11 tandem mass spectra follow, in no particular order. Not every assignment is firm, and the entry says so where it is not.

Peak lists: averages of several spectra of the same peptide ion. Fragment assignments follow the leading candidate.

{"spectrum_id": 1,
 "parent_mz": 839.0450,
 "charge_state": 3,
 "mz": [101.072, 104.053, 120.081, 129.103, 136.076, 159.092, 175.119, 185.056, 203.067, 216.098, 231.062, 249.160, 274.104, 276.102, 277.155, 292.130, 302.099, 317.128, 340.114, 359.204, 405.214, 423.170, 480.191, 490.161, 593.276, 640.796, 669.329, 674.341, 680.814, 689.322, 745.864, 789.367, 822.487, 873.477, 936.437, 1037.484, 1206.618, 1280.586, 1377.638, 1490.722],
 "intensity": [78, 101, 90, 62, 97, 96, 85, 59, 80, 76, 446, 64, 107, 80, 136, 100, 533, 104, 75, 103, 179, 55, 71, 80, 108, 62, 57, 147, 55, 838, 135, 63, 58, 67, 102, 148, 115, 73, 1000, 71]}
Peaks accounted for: y11 (1377.638) | y11++ (689.322) | b3 (302.099) | b2 (231.062) | int. QYL (405.214) | y8 (1037.484) | y5 (674.341) | int. YL (277.155) | y12++ (745.864) | a3 (274.104) | int. GMQ (317.128) | y7 (936.437) | M immonium (104.053) | int. QY (292.130) | Y immonium (136.076) | W immonium (159.092) | F immonium (120.081) | y2 (276.102) | a2 (203.067) | b5 (490.161) | Q immonium (101.072) | y10 (1280.586) | y12 (1490.722) | int. GMQY (480.191) | int. YL-CO (249.160) | y6 (789.367) | y10++ (640.796) | y11-NH3++ (680.814) | int. MQY (423.170)
Peptide matches: {"DDAMGMQYLIPGWTFDNKRPC(+57.02)": "99%"}

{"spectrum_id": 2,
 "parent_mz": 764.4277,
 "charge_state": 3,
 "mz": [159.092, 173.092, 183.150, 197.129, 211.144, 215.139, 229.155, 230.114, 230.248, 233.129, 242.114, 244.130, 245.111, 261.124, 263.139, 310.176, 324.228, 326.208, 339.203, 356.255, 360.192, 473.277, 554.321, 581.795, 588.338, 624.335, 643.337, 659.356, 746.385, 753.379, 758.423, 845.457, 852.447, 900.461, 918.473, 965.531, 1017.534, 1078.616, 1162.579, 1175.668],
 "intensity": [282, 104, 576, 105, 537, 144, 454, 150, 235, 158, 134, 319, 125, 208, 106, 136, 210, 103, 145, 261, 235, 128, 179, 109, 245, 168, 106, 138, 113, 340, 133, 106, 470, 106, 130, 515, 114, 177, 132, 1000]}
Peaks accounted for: y10 (1175.668) | int. PL-CO (183.150) | int. PL (211.144) | y8 (965.531) | y7 (852.447) | y6 (753.379) | W immonium (159.092) | y10++ (588.338) | int. PYV (360.192) | int. PLL (324.228) | int. PY (261.124) | y9 (1078.616) | y5 (624.335) | int. PY-CO (233.129) | int. PYVLW (659.356) | y2 (310.176) | b3-H2O (242.114) | precursor-H2O+++ (758.423) | b8 (918.473) | int. PYVL (473.277) | b9 (1017.534) | b8-H2O (900.461) | int. YV (263.139) | int. VP (197.129) | b2 (173.092)
Peptide matches: {"ATSPYVLWVVPLLVENSLYK": "99%"}

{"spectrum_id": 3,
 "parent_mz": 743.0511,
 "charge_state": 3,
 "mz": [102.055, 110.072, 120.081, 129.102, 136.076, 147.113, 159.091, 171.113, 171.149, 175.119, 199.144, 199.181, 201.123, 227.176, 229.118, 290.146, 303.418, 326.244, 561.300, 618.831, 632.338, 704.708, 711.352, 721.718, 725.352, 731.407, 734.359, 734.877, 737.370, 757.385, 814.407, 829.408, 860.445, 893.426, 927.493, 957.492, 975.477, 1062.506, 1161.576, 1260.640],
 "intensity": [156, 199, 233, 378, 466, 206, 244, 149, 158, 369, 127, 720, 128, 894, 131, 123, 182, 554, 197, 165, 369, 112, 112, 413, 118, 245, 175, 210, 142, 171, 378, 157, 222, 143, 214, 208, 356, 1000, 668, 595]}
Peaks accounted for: precursor-CH4SO+++ (721.718) | y8 (814.407) | y1 (175.119) | y9 (927.493) | y7 (757.385) | b7 (829.408) | E immonium (102.055) | precursor-NH3+++ (737.370) | y2 (290.146) | y19+++ (704.708)
Peptide matches: {"DESIRLDKPVM(+15.99)LGGPLAEDR": "90%"}

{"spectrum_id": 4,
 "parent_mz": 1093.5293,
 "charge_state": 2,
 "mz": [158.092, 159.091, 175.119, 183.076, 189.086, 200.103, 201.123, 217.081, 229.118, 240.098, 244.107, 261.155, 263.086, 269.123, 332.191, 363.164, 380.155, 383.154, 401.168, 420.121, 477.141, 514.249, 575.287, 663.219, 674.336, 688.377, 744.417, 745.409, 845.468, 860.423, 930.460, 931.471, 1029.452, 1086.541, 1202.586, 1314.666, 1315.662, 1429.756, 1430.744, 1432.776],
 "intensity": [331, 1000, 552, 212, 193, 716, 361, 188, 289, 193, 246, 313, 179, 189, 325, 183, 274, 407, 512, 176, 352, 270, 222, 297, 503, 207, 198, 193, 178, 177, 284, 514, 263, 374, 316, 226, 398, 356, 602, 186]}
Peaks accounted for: W immonium (159.091) | b2 (200.103) | y9 (931.471) | y3 (332.191) | y2 (261.155) | y5 (575.287) | b2-NH3 (183.076) | y6 (688.377) | b3 (363.164) | y8 (860.423)
Peptide matches: {"AQYTQTYNATLAGDLGWANK": "90%"}

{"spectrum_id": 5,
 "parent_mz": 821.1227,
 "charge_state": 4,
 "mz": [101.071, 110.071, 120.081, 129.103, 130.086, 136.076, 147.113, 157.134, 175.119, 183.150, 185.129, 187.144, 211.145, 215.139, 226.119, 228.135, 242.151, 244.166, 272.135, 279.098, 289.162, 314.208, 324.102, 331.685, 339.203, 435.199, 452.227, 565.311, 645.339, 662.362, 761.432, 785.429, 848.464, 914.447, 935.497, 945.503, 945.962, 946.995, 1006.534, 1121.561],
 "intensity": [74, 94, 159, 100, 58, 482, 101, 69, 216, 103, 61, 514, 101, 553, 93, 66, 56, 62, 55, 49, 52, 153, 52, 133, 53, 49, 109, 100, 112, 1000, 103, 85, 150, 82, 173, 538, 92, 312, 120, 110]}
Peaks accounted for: y5 (662.362) | Y immonium (136.076) | y1 (175.119) | y8 (935.497) | F immonium (120.081) | y7 (848.464) | y5++ (331.685) | y9 (1006.534) | y5-NH3 (645.339) | y10 (1121.561) | y3 (452.227) | int. PL-CO (183.150) | y6 (761.432) | int. PL (211.145) | y4 (565.311) | int. PQ (226.119) | Q immonium (101.071) | int. QL (242.151) | y2-NH3 (272.135) | int. PQL (339.203) | y2 (289.162) | int. YD (279.098) | y3-NH3 (435.199)
Peptide matches: {"C(+57.02)SEGSPEGFNPQLFTSGTTYDASSVPLYNR": "90%"}

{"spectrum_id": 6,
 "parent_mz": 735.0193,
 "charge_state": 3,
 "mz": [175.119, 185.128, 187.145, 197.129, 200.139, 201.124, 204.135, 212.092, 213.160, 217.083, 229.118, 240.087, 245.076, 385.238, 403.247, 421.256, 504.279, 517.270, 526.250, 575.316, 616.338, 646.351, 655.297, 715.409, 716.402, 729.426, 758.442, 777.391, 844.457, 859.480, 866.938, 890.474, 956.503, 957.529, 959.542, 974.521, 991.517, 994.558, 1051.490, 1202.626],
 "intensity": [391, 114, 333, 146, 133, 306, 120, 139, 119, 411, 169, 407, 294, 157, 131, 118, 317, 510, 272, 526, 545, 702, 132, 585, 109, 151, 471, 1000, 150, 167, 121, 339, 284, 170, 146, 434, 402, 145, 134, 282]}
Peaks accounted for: y7 (777.391) | y6 (646.351) | y5 (575.316) | a2 (217.083) | y9 (991.517) | y1 (175.119) | y8 (890.474) | y4 (504.279) | int. TV (201.124) | b2 (245.076) | int. PDAEEL (655.297) | int. LA (185.128)
Peptide matches: {"DEPDAEELAEITLMAAETVR": "90%"}

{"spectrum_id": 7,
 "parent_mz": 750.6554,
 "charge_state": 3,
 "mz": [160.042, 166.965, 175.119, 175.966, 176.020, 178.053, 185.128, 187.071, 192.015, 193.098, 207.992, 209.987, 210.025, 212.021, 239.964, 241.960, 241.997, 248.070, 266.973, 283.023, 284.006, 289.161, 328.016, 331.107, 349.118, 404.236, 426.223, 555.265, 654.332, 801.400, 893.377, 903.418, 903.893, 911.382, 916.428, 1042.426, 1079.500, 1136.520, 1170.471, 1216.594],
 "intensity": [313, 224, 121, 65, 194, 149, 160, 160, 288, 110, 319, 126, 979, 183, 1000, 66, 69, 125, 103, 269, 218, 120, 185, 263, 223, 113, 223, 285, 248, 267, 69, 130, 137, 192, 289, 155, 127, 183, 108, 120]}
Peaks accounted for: b10 (911.382) | b2 (187.071) | b11 (1042.426) | y1 (175.119) | b13 (1170.471) | b10-H2O (893.377)
Peptide matches: {"DAASVHGESGMAGYDFVEHN(+0.98)R": "90%"}

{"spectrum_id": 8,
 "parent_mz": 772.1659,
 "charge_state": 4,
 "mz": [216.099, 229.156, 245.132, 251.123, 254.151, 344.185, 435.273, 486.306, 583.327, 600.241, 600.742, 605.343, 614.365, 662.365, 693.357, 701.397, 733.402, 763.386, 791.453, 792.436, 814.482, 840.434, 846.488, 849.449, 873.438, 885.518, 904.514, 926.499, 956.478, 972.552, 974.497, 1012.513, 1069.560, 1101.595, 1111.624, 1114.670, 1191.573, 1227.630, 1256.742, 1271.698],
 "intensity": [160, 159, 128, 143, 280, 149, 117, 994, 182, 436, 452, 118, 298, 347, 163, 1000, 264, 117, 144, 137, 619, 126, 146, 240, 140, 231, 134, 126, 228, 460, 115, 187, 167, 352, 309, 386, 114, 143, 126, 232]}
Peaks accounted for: y6 (701.397) | y4 (486.306) | y7 (814.482) | y9 (972.552) | y10 (1101.595) | y5 (614.365) | b3-H2O (254.151) | y12 (1271.698) | y8 (885.518) | int. SQ (216.099) | b12-H2O (1227.630) | int. PF (245.132)
Peptide matches: {"ASLPFISDELATLISQQGLESALSQPLTR": "90%"}

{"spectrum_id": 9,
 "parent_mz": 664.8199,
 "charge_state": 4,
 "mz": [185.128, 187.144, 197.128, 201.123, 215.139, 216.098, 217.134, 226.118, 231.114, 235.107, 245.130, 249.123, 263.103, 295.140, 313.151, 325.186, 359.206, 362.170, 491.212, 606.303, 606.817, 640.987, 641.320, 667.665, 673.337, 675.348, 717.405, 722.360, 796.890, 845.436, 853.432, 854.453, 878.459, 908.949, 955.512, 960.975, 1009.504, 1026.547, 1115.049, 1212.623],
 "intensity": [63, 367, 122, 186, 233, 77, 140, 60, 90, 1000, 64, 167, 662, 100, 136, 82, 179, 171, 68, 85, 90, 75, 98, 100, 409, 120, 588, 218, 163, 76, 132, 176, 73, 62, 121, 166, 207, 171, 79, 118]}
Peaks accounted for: a2 (235.107) | b2 (263.103) | y6 (717.405) | y6++ (359.206) | y7 (854.453) | y9 (1026.547) | b3 (362.170) | int. FP-CO (217.134) | int. PSQ (313.151) | y8 (955.512) | y11++ (675.348) | y10 (1212.623) | int. PSQ-H2O (295.140) | y16+++ (641.320) | y10++ (606.817) | int. PQV (325.186) | int. SQ (216.098) | b4 (491.212) | int. FP (245.130) | y15-H2O++ (908.949) | int. PQ (226.118)
Peptide matches: {"DFVEFPSQIN(+0.98)EHWATHPQVFAR": "55%", "DFVEFPSQ(+0.98)INEHWATHPQVFAR": "35%"}

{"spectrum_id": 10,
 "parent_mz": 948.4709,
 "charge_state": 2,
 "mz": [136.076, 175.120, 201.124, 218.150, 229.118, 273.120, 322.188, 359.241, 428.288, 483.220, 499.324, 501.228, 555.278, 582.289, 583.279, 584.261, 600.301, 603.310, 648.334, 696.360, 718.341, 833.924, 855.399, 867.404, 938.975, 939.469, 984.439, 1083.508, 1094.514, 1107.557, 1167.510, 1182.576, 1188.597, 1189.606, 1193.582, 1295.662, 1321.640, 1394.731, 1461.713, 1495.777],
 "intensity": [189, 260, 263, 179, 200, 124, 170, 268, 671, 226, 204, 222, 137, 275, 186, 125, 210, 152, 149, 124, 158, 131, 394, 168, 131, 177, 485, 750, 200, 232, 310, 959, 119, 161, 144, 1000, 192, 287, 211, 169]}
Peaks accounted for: y11 (1295.662) | y10 (1182.576) | y9 (1083.508) | y8 (984.439) | y7 (855.399) | y12 (1394.731) | y3 (359.241) | a2 (201.124) | y1 (175.120) | b2 (229.118) | precursor-H2O++ (939.469) | y13 (1495.777) | y6 (718.341) | y5 (603.310) | y11++ (648.334) | b6-NH3 (584.261) | b7-H2O (696.360)
Peptide matches: {"DLGN(+0.98)TVIVVEHDEDAIR": "99%"}

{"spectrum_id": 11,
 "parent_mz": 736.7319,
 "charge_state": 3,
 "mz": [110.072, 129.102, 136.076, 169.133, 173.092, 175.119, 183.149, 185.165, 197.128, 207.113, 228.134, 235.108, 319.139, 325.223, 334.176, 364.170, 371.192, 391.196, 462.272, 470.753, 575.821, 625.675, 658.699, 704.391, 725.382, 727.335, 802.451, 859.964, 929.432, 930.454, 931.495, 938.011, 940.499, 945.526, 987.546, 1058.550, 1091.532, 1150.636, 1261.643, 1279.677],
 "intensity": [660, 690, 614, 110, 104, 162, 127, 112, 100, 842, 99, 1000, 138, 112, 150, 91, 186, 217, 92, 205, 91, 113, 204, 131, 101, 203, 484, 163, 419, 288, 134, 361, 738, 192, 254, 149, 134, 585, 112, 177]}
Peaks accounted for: b2 (235.108) | a2 (207.113) | y8 (940.499) | H immonium (110.072) | Y immonium (136.076) | y10 (1150.636) | y14++ (802.451) | y17++ (938.011) | y18++ (987.546) | b4 (391.196) | y8++ (470.753) | y18+++ (658.699) | b18++ (945.526) | int. VGVD (371.192) | y11 (1279.677) | y15++ (859.964) | b3 (334.176) | b10 (1058.550) | y2 (319.139) | y12++ (704.391) | y17+++ (625.675) | int. PVK (325.223) | int. PV-CO (169.133) | int. TA (173.092) | int. PV (197.128) | y10++ (575.821)
Peptide matches: {"AYVGVDPVKEPIPVRPTAHY": "99%"}

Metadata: The material is from Escherichia coli. Precursor fragmentation: HCD.